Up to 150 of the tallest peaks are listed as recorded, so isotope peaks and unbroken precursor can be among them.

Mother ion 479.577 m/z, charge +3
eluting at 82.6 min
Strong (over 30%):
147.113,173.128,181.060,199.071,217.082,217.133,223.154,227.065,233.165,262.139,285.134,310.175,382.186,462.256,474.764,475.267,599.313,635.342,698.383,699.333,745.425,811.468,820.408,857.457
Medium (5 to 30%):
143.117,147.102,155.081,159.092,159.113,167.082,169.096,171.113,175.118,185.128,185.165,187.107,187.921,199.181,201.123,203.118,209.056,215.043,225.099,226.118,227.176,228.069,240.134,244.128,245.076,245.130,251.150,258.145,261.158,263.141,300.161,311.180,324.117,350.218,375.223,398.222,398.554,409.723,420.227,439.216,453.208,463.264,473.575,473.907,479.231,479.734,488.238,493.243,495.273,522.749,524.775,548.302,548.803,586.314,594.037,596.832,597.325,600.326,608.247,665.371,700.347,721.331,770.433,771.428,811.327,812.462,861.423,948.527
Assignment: EDPFHIVHSIDK
P(correct): 0.70
Competing matches: EDPFHLVHSIDK (0.25)
I/L variants: identical fragment masses.
Observed mass: 1435.709 Da
Peak identities for the leading candidate:
  262.139 y2
  147.113 y1
  698.383 y6
  599.313 y5
  474.764 y8++
  462.256 y4
  811.468 y7
  475.267 y8++ M+1
  227.065 b2-H2O
  217.082 a2
  820.408 b7-H2O
  382.186 int. PFH
  608.247 b5-H2O
  721.331 b6-H2O
  548.302 y9++
  548.803 y9++ M+1
  398.222 y10+++
  522.749 b9-H2O++
  453.208 int. HSID
  300.161 y5++
  463.264 y4 M+1
  473.907 parent-NH3+++
  948.527 y8
  398.554 y10+++ M+1
  473.575 parent-H2O+++
  245.076 b2
  495.273 int. PFHI
  324.117 b3-H2O
  596.832 y10++
  350.218 int. HIV
  488.238 b8++
  244.128 y2-H2O
  263.141 y2 M+1
  375.223 y3
  228.069 b2-H2O M+1

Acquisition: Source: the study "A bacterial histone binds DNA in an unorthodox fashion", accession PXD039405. Sample conditions: organism: Bdellovibrio bacteriovorus; material: cells; extract: whole cell extract; method: Q Exactive, HCD, 120 min gradient. Digestion protease: trypsin. Fragmentation mode: HCD.